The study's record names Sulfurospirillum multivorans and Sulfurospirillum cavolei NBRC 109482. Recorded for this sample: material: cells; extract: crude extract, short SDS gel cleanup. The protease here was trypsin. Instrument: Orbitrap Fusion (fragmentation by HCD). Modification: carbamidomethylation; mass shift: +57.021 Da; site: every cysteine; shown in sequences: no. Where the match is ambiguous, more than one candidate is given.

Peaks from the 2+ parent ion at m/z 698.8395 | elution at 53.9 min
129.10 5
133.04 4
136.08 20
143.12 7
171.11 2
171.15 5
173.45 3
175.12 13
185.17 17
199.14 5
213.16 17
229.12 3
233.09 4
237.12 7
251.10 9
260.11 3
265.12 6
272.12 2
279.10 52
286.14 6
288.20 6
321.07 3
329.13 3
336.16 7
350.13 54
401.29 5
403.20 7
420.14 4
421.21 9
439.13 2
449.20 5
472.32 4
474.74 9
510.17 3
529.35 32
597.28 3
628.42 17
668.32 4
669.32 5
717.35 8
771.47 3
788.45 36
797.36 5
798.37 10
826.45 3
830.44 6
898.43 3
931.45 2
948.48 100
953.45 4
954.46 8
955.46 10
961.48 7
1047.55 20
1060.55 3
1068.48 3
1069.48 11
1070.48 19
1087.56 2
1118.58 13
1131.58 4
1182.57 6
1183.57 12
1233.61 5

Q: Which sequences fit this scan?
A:
  YDAVCCVGAIIR, secure, 99%

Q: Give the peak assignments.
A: 948.48 is y8; 350.13 is b3; 279.10 is b2; 788.45 is y7; 529.35 is y5; 1047.55 is y9; 136.08 is immonium Y; 628.42 is y6; 175.12 is y1; 1118.58 is y10; 421.21 is a4; 474.74 is y8^2; 251.10 is a2; 143.12 is internal AV-CO; 288.20 is y2; 286.14 is internal DAV; 401.29 is y3; 1233.61 is y11; 449.20 is b4; 133.04 is immonium C(cam); 472.32 is y4; 420.14 is internal VCC; 321.07 is internal CC; 260.11 is internal VC; 171.11 is internal AV; 931.45 is y8-NH3

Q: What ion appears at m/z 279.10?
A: The signal at m/z 279.10 corresponds to b2, namely the first 2 residues (YD), charge 1+.

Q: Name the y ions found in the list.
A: y1, y2, y3, y4, y5, y6, y7, y8, y9, y10 and y11.

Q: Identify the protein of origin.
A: 6,7-dimethyl-8-ribityllumazine synthase (ribH2, A0AA86AND2, Sulfurospirillum multivorans), residues 73 to 84.

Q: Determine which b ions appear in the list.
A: b2, b3 and b4.